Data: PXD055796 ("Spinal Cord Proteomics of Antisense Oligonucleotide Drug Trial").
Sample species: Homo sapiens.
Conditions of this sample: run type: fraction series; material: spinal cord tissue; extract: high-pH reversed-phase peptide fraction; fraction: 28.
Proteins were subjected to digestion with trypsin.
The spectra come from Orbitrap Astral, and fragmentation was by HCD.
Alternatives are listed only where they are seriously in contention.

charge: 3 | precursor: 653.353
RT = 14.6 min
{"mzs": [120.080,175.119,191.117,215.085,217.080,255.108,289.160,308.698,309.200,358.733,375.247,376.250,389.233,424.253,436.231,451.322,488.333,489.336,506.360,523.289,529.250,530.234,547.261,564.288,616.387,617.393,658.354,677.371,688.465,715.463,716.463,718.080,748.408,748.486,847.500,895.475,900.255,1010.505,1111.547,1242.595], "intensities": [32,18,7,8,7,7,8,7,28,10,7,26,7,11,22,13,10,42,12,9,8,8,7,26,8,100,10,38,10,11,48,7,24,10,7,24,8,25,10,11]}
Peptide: [TMTpro]-ALQVMTDFAIQFNR
How sure: 99%
Modified residues: a TMTpro tag on the N-terminus | Calculated mass: 1957.0416 Da | Share of listed intensity explained: 70% | Cleavages seen: 13 of 13 | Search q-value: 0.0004 | Source protein: AP-1 complex subunit beta-1 (AP1B1, Q10567) | Species: Homo sapiens
Annotation:
120.08  imm. F
175.12  y1
217.08  TD internal
289.16  y2
376.25  b1
436.23  y3
489.34  b2
547.26  y4-17
564.29  y4
617.39  b3
677.37  y5
688.47  a4
716.46  b4
748.41  y6
847.50  b5
895.48  y7
1010.51  y8
1111.55  y9
1242.60  y10